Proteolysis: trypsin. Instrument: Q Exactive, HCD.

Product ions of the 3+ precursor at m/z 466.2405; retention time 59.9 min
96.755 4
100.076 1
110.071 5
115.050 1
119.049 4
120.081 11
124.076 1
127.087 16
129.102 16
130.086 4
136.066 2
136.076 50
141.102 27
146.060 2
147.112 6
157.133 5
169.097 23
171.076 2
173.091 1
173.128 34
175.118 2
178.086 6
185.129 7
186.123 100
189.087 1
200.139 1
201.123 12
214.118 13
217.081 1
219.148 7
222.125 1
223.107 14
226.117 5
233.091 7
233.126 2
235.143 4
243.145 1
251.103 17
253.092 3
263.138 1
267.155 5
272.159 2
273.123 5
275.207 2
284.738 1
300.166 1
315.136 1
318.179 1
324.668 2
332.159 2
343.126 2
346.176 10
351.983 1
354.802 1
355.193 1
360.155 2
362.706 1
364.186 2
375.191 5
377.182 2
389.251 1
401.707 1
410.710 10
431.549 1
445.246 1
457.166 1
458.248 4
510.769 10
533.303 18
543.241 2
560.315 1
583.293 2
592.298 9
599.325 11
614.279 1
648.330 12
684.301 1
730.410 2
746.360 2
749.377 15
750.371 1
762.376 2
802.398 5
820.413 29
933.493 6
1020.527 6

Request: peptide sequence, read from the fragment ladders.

Precursor (3+) at m/z 466.2405: neutral mass 1395.700 Da.

y series, reading in from the C-terminus, initial value water plus a proton (19.018):
y1 147.112: +128.094 = K
y2 275.207: +128.095 = K
y3 389.251: +114.044 = N
y5 533.303: +144.052 = a gap, perhaps G + S
y ion 820.413: +287.110 = a gap, perhaps T + W
y ion 933.493: +113.080 = L/I
y ion 1020.527: +87.034 = S
Remainder from the last y ion to MH+: 376.18 = a gap that this step does not resolve

Beginning at a proton (1.007), read the b ions from the N-terminus:
b2 214.118: +213.111 = a gap, perhaps G + R, or N + V
b3 377.182: +163.064 = Y
b ion 648.330: +271.148 = a gap, perhaps D + R
b ion 749.377: +101.047 = T

Given the precursor mass, the b ion at 648.330 and the y ion at 820.413 break bonds that are 71.03 apart: A
Given the precursor mass, the b ion at 749.377 and the y ion at 533.303 break bonds that are 115.03 apart: D

These steps get as far as <gap 213.111>YSLATD<gap 144.052>NKK, leaving the gaps open. Any L could be I.

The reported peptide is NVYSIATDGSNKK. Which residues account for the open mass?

213.111 Da is NV, whose residues add up to 213.111.
144.052 Da is GS, whose residues add up to 144.053.
Peptide mass: 1395.699 Da (calculated).

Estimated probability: 0.99
Ion assignments:
129.10  y1-H2O
130.09  y1-NH3
136.08  Y immonium
147.11  y1
157.13  IA-CO internal
173.09  AT internal
173.13  SI-CO internal
185.13  IA internal
186.12  a2
189.09  TD-CO internal
201.12  SI internal
214.12  b2
217.08  TD internal
223.11  YS-CO internal
233.09  YS-H2O internal
235.14  VY-CO internal
243.15  NK internal
251.10  YS internal
263.14  VY internal
267.16  y5(2+)
272.16  SIA internal
275.21  y2
324.67  y6(2+)
346.18  YSI-H2O internal
360.16  b3-NH3
364.19  YSI internal
375.19  y7(2+)
377.18  b3
389.25  y3
401.71  y8-H2O(2+)
410.71  y8(2+)
458.25  y9-H2O(2+)
510.77  y10(2+)
533.30  y5
583.29  y11-H2O(2+)
592.30  y11(2+)
648.33  b6
749.38  b7
802.40  y8-H2O
820.41  y8
933.49  y9
1020.53  y10